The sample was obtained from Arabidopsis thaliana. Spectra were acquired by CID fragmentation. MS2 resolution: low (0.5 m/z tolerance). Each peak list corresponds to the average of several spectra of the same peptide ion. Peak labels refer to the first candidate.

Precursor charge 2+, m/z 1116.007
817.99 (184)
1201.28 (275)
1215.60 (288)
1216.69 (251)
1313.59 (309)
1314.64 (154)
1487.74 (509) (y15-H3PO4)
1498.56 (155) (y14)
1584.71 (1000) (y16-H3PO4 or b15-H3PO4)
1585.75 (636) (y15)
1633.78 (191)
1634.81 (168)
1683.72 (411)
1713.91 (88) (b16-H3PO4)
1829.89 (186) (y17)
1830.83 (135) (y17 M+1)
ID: (+28.03)-LFLFPSS(+79.97)PISGGFGS(+79.97)EGSTK(+28.03) (unlikely); or (+28.03)-LFLFPSS(+79.97)PIS(+79.97)GGFGSEGSTK(+28.03) (unlikely); or (+28.03)-LFLFPSS(+79.97)PISGGFGSEGS(+79.97)TK(+28.03) (unlikely); or (+28.03)-LFLFPSS(+79.97)PISGGFGSEGST(+79.97)K(+28.03) (unlikely)
Localization is not certain.